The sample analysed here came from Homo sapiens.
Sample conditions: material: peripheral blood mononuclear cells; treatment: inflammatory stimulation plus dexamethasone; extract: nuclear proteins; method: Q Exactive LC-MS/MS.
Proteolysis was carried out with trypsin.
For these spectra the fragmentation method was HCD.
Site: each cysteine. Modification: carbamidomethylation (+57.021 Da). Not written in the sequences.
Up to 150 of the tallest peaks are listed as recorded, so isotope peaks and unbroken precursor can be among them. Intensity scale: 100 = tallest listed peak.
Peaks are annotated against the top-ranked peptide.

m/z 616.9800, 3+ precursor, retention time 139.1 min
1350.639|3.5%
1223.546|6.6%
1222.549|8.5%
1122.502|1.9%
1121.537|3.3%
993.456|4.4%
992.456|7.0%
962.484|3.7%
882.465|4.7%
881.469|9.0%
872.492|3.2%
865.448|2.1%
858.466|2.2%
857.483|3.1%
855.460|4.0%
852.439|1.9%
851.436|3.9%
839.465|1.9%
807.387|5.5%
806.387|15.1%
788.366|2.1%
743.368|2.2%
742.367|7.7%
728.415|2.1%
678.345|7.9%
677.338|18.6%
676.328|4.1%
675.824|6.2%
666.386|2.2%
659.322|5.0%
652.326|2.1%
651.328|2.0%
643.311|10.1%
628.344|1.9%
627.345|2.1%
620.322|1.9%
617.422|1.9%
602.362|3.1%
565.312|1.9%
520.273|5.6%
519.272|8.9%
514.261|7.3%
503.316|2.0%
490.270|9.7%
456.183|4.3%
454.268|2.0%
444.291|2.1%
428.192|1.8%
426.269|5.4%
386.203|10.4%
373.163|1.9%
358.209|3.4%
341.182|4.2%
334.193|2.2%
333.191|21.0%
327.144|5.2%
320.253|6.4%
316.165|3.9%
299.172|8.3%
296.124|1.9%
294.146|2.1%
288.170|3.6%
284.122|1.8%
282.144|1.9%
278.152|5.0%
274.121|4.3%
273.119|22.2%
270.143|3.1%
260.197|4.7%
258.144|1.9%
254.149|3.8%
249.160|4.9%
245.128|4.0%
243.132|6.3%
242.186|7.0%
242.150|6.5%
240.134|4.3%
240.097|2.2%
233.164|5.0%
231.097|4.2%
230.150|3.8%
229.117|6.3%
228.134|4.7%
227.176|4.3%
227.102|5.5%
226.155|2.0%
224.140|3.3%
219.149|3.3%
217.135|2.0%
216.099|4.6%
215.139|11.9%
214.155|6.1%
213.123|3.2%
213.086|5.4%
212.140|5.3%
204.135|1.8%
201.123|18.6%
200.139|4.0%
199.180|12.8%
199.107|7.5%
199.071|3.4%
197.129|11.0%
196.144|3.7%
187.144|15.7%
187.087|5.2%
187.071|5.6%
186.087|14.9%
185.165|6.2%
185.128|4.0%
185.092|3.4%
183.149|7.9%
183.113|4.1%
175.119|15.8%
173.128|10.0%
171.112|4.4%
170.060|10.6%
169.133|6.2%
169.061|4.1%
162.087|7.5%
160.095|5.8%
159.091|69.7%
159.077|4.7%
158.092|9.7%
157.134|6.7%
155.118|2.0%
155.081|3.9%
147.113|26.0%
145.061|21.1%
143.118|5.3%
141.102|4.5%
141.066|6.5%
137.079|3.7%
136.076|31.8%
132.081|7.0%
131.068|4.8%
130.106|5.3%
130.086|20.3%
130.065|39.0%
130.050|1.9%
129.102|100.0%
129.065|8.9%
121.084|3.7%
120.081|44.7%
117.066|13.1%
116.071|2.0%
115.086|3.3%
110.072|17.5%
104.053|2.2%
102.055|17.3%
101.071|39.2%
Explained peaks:
- 147.113: y1+
- 333.191: y2+
- 519.272: y3+
- 620.322: y4+
- 677.338: y5+
- 806.387: y6+
- 992.456: y7+
- 1222.549: y9+
- 1350.639: y10+
- 675.824: y10++
- 145.061: b2+
- 273.119: b3+
- 386.203: b4+
- 129.102: y1-H2O+
- 130.086: y1-NH3+
- 316.165: y2-NH3+
- 659.322: y5-H2O+
- 788.366: y6-H2O+
- 839.465: b8-H2O+
- 117.066: a2+
- 358.209: a4+
- 299.172: internal GQL
- 101.071: Q immonium
- 102.055: E immonium
- 159.091: W immonium
- 160.095: W immonium iso1
- 274.121: b3+ iso1
- 334.193: y2+ iso1
- 520.273: y3+ iso1
- 676.328: y10++ iso1
- 678.345: y5+ iso1
- 807.387: y6+ iso1
- 993.456: y7+ iso1
- 1223.546: y9+ iso1
Peptide matches:
  SGQLIKTEWEGTWWK 99%
Chemical formula: C87H125N21O24
Calculated monoisotopic mass: 1847.9206 Da
Error: -1.3 ppm
Precursor neutral mass: 1847.918 Da
Order not shown by the fragments: S1-G2, T7-E8